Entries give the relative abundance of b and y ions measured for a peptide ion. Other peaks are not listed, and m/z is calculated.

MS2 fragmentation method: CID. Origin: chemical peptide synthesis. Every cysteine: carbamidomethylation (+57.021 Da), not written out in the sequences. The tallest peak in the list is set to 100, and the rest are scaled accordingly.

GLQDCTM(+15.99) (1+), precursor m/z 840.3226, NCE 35
675.277: 100 <b6>
574.229: 81 <b5>
670.217: 74 <y5>
542.159: 69 <y4>
427.132: 41 <y3>
267.101: 17 <y2>
414.198: 16 <b4>
299.171: 4 <b3>
783.301: 4 <y6>

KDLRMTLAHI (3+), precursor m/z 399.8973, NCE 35
535.295: 100 <y9 2+>
533.795: 89 <b9 2+>
477.781: 44 <y8 2+>
465.265: 11 <b8 2+>
421.239: 10 <y7 2+>
132.102: 8 <y1>
227.145: 7 <y4 2+>
269.161: 5 <y2>
340.198: 3 <y3>
244.129: 2 <b2>
453.282: 2 <y4>
554.330: 2 <y5>
685.370: 2 <y6>
343.189: 1 <y6 2+>
373.205: 1 <b6 2+>
841.471: 1 <y7>

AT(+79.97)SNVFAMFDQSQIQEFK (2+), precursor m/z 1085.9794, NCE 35
1269.611: 100 <y10>
1400.651: 74 <y11>
1122.543: 73 <y9>
1471.689: 62 <y12>
1618.757: 55 <y13>
879.457: 47 <y7>
1007.516: 35 <y8>
551.282: 28 <y4>
664.366: 21 <y5>
1620.676: 20 <b14>
792.425: 15 <y6>
423.224: 11 <y3>
1049.416: 9 <b9>
902.348: 7 <b8>
1050.461: 6 <y17 2+>
1164.443: 6 <b10>
1717.825: 6 <y14>
553.202: 5 <b5>
1292.502: 5 <b11>
771.307: 4 <b7>
1748.735: 4 <b15>
1877.778: 4 <b16>
700.270: 3 <b6>
916.438: 3 <y15 2+>
1507.592: 3 <b13>
454.133: 2 <b4>
809.882: 2 <y13 2+>
959.954: 2 <y16 2+>
1379.534: 2 <b12>
859.416: 1 <y14 2+>

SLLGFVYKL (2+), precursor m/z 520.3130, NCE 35
454.766: 100 <b8 2+>
839.503: 58 <y7>
726.419: 43 <y6>
908.524: 41 <b8>
780.429: 38 <b7>
201.123: 29 <b2>
617.366: 17 <b6>
314.207: 16 <b3>
420.255: 15 <y7 2+>
423.260: 15 <y3>
260.197: 14 <y2>
669.397: 11 <y5>
371.229: 6 <b4>
476.797: 2 <y8 2+>

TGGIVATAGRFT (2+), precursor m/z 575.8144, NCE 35
723.378: 100 <y7>
822.447: 94 <y8>
516.285: 73 <b11 2+>
652.341: 68 <y6>
480.257: 66 <y4>
442.751: 45 <b10 2+>
884.495: 45 <b10>
428.250: 37 <b5>
551.294: 37 <y5>
329.182: 31 <b4>
499.287: 26 <b6>
671.372: 26 <b8>
267.134: 16 <y2>
216.098: 11 <b3>
423.235: 10 <y3>
600.335: 9 <b7>
1031.563: 8 <b11>
728.394: 5 <b9>
411.727: 3 <y8 2+>
935.531: 3 <y9>
326.674: 2 <y6 2+>
468.269: 2 <y9 2+>
496.780: 2 <y10 2+>
525.291: 2 <y11 2+>
992.552: 2 <y10>

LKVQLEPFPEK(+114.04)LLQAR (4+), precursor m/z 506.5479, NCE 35
656.872: 100 <y10 2+>
534.812: 54 <y8 2+>
438.251: 53 <y10 3+>
356.224: 29 <b6 2+>
356.877: 29 <y8 3+>
374.215: 23 <y3>
711.440: 20 <b6>
478.284: 14 <b8 2+>
712.401: 14 <b11 2+>
487.299: 12 <y4>
469.313: 9 <b4>
404.750: 7 <b7 2+>
582.397: 7 <b5>
594.668: 7 <y14 3+>
550.659: 6 <b13 3+>
637.367: 6 <y15 3+>
608.346: 5 <y9 2+>
768.943: 5 <b12 2+>
246.156: 4 <y2>
291.702: 4 <b5 2+>
324.526: 4 <y7 3+>
421.764: 4 <y6 2+>
600.383: 4 <y5>
955.561: 4 <b8>
242.186: 3 <b2>
475.270: 3 <b11 3+>
244.153: 2 <y4 2+>
300.695: 2 <y5 2+>
341.255: 2 <b3>
486.285: 2 <y7 2+>
721.394: 2 <y11 2+>
777.936: 2 <y12 2+>
405.900: 1 <y9 3+>
526.811: 1 <b9 2+>
593.345: 1 <b14 3+>
808.493: 1 <b7>

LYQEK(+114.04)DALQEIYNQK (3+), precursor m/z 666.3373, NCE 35
860.929: 100 <y13 2+>
552.278: 66 <y4>
794.404: 59 <y6>
942.460: 52 <y14 2+>
389.214: 47 <y3>
602.304: 43 <b9 2+>
796.899: 35 <y12 2+>
922.463: 30 <y7>
732.378: 29 <y11 2+>
723.367: 27 <b11 2+>
538.275: 23 <b8 2+>
804.899: 23 <b12 2+>
518.277: 22 <y8 2+>
277.155: 21 <b2>
461.735: 21 <y7 2+>
962.458: 20 <b7>
776.394: 16 <b5>
534.256: 15 <b4>
611.309: 15 <y10 2+>
1075.542: 15 <b8>
481.733: 14 <b7 2+>
925.950: 13 <b14 2+>
405.213: 11 <b3>
553.796: 11 <y9 2+>
333.184: 6 <y5 2+>
446.214: 6 <b6 2+>
891.421: 6 <b6>
1203.600: 6 <b9>
388.701: 5 <b5 2+>
275.171: 3 <y2>
276.642: 3 <y4 2+>
397.706: 3 <y6 2+>
1035.547: 3 <y8>
1332.643: 2 <b10>
1106.584: 1 <y9>

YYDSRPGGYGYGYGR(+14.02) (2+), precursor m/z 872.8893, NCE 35
652.313: 100 <y12 2+>
1060.485: 24 <y10>
685.294: 6 <b5>
686.326: 6 <y6>
709.826: 4 <y13 2+>
530.746: 3 <y10 2+>
668.783: 2 <b12 2+>
778.826: 2 <b14 2+>
849.389: 2 <y7>
1556.644: 2 <b14>
442.161: 1 <b3>
466.241: 1 <y4>
629.304: 1 <y5>
640.273: 1 <b11 2+>
839.368: 1 <b7>
906.410: 1 <y8>
963.432: 1 <y9>
1279.538: 1 <b11>

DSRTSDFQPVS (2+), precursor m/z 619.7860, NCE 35
567.265: 100 <b10 2+>
937.401: 64 <b8>
302.171: 21 <y3>
517.731: 14 <b9 2+>
809.342: 7 <b7>
430.230: 3 <y4>
469.204: 3 <b8 2+>
460.215: 2 <b4>
662.274: 2 <b6>
518.757: 1 <y9 2+>
547.247: 1 <b5>
562.273: 1 <y10 2+>
577.298: 1 <y5>
880.405: 1 <y8>

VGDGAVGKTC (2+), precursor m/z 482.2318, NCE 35
465.213: 100 <y4>
564.281: 88 <y5>
400.183: 38 <b5>
499.251: 32 <b6>
785.415: 16 <b9>
404.187: 14 <y8 2+>
635.318: 14 <y6>
807.367: 13 <y8>
692.340: 11 <y7>
432.698: 9 <y9 2+>
684.367: 9 <b8>
179.048: 8 <y1>
272.124: 8 <b3>
280.096: 8 <y2>
864.388: 7 <y9>
408.191: 6 <y3>
329.146: 4 <b4>
342.687: 4 <b8 2+>
157.097: 3 <b2>
556.273: 3 <b7>
393.211: 2 <b9 2+>
282.644: 1 <y5 2+>

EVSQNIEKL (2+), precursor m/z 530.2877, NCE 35
502.324: 100 <y4>
464.740: 45 <b8 2+>
260.197: 39 <y2>
389.239: 39 <y3>
831.457: 33 <y7>
416.232: 24 <y7 2+>
800.378: 19 <b7>
616.366: 17 <y5>
229.118: 9 <b2>
928.473: 8 <b8>
671.336: 6 <b6>
744.425: 4 <y6>
372.716: 3 <y6 2+>
558.252: 3 <b5>
251.665: 2 <y4 2+>
444.209: 2 <b4>
465.766: 2 <y8 2+>
930.525: 2 <y8>
316.150: 1 <b3>